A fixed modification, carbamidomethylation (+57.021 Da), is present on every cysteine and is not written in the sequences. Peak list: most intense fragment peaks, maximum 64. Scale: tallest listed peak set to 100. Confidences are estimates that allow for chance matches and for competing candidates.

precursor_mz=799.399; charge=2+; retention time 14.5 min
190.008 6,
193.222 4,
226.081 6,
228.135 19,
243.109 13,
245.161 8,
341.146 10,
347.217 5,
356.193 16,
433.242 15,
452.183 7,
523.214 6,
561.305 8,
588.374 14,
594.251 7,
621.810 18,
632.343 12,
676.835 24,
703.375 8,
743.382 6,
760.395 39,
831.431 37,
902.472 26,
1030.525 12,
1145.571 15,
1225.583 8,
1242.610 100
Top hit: INQPDQAAGAAQSAQK [0.99]
Modified residues: none | Calculated monoisotopic mass: 1596.7856 Da | Matched intensity: 86% | Observed mass: 1596.783 Da | Stretches of unproven order: I1-N2, S13-K16
Labelled peaks: 1242.610: y13+, 760.395: y8+, 831.431: y9+, 902.472: y10+, 676.835: y14-H2O++, 228.135: b2+, 621.810: y13++, 356.193: b3+, 1145.571: y12+, 433.242: y4+, 243.109: internal NQ, 1030.525: y11+, 632.343: y6+, 341.146: internal QPD, 1225.583: y13-NH3+, 561.305: y5+, 703.375: y7+, 743.382: y8-NH3+

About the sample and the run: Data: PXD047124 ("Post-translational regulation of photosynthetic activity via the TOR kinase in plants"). In terms of species, the sample is from Nicotiana benthamiana. Recorded for this sample: material: leaf; treatment: biotin labelling; time: 2 h; extract: streptavidin enrichment of biotinylated proteins. enzyme=trypsin. Which instrument and fragmentation? Q Exactive and HCD.